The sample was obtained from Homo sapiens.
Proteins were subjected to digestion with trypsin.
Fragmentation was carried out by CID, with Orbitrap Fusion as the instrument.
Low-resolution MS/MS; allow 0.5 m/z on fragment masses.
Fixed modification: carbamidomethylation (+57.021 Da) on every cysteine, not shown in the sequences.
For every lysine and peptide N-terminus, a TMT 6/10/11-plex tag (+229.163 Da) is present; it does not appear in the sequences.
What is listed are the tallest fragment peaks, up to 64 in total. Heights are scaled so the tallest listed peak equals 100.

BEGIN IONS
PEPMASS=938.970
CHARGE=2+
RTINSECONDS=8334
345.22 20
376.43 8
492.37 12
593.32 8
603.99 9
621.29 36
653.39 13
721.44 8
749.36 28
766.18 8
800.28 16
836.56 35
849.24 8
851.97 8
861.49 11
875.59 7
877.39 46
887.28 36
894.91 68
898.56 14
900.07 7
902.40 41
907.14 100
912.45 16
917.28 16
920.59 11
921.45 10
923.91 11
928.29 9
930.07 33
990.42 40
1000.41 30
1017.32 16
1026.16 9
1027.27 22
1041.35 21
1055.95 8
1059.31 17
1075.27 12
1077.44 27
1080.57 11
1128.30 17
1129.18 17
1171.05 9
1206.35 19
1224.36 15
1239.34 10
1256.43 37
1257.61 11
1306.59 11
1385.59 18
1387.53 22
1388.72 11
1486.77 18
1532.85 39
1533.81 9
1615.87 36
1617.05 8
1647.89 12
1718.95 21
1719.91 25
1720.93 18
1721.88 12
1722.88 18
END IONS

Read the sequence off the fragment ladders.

Precursor: m/z 938.970; charge: 2+; neutral mass: 1875.925 Da.

The y ions, taken from the C-terminus, build up from water plus a proton (19.018):
y(n) 653.39: +634.37 = unidentified residues
y(n) 800.28: +146.89 = F
y(n) 887.28: +87.00 = S
y(n) 1000.41: +113.13 = L/I
y(n) 1128.30: +127.89 = Q
y(n) 1256.43: +128.13 = Q
y(n) 1385.59: +129.16 = E
y(n) 1532.85: +147.26 = F
Beyond the last y ion, up to the whole peptide (MH+): 344.08 = D with the terminal +229.16

Start at 1.007 (a proton) and follow the b series from the N-terminus:
b1 345.22: +344.21 = D with the terminal +229.16
b2 492.37: +147.15 = F
b3 621.29: +128.92 = E
b4 749.36: +128.07 = Q
b5 877.39: +128.03 = Q
b6 990.42: +113.03 = L/I
b7 1077.44: +87.02 = S
b8 1224.36: +146.92 = F
b9 1387.53: +163.17 = Y
b10 1486.77: +99.24 = V
b11 1615.87: +129.10 = E
What remains between the final b ion and the whole peptide (MH+, less water)? 243.05 = a gap consistent with D + Q, or E + N, or G + W, or R + S

So far the sequence reads DFEQQLSFYVE[gap 243.05], with masses in place of the unread parts. L is written for L/I.

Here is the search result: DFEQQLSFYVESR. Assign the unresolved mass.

The gap of 243.05 is SR, calculated 243.133.
The peptide's calculated mass is 1875.921 Da.

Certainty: 0.99
Explained peaks: 653.39: y5, 800.28: y6, 887.28: y7, 1000.41: y8, 1128.30: y9, 1256.43: y10, 1385.59: y11, 1532.85: y12, 345.22: b1, 492.37: b2, 621.29: b3, 749.36: b4, 877.39: b5, 990.42: b6, 1077.44: b7, 1224.36: b8, 1387.53: b9, 1486.77: b10, 1615.87: b11, 1059.31: b7-H2O, 593.32: a3, 721.44: a4, 849.24: a5, 930.07: p-H2O²⁺, 1257.61: y10 13C, 1388.72: b9 13C, 1533.81: y12 13C, 1617.05: b11 13C